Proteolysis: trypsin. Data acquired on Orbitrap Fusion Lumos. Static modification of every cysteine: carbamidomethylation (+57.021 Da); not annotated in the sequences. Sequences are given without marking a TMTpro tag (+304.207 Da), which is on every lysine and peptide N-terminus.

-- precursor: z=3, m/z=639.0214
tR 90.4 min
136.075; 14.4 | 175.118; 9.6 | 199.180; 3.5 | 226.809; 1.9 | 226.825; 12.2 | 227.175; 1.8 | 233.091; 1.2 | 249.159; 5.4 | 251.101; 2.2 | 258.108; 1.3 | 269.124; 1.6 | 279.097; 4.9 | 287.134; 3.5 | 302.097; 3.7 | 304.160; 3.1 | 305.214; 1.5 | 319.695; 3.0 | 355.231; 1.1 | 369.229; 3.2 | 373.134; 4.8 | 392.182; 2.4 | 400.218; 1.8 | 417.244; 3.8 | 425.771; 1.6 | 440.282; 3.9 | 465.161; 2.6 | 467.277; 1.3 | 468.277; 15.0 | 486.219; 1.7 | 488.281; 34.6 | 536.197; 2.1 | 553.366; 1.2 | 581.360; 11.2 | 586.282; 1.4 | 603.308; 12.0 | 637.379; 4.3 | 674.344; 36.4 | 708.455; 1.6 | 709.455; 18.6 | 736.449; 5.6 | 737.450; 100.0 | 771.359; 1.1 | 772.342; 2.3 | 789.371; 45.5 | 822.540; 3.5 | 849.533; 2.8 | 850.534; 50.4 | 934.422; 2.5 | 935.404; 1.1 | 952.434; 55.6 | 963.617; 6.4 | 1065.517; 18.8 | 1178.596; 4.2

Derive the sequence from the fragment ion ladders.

Neutral precursor mass: 1914.042 Da, from m/z 639.0214 at charge 3+.

Starting from water plus a proton (19.018), the y series reads from the C-terminus:
y1 175.118: +156.100 = R
y2 304.160: +129.042 = E
y3 417.244: +113.084 = L/I
y4 488.281: +71.037 = A
y5 603.308: +115.027 = D
y6 674.344: +71.036 = A
y7 789.371: +115.027 = D
y8 952.434: +163.063 = Y
y9 1065.517: +113.083 = L/I
y10 1178.596: +113.079 = L/I
Gap from the last y ion to MH+: 736.45 = a gap, not read here

The b series goes from the N-terminus, and its starting value is a proton (1.007):
b1 468.277: +467.270 = Y with the terminal +304.21
b2 581.360: +113.083 = L/I
b? 737.450: +156.090 = a gap that fits R, or G + V (order open)
b? 850.534: +113.084 = L/I
b? 963.617: +113.083 = L/I

Result: YL[gap 156.090]LLYDADALER, incomplete where a mass is shown. Mass does not tell L from I, so L stands for either.

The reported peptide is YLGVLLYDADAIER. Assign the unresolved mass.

156.090 = GV (calculated 156.090)
The peptide's calculated mass is 1914.042 Da.

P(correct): 99%
Interpreted peaks:
y1	175.118
y2	304.160
y3	417.244
y4	488.281
y5	603.308
y6	674.344
y7	789.371
y8	952.434
y9	1065.517
y10	1178.596
b1	468.277
b2	581.360
b4	737.450
b5	850.534
b6	963.617
y2-NH3	287.134
y3-NH3	400.218
y5-NH3	586.282
y7-H2O	771.359
y7-NH3	772.342
y8-H2O	934.422
y8-NH3	935.404
a1	440.282
a2	553.366
a4	709.455
a5	822.540
LL-CO internal	199.180
LL internal	227.175
YD-CO internal	251.101
ADA internal	258.108
YD internal	279.097
DAD internal	302.097
DADA internal	373.134
LYD internal	392.182
YDAD internal	465.161
Imm-Y	136.075
whole tag	305.214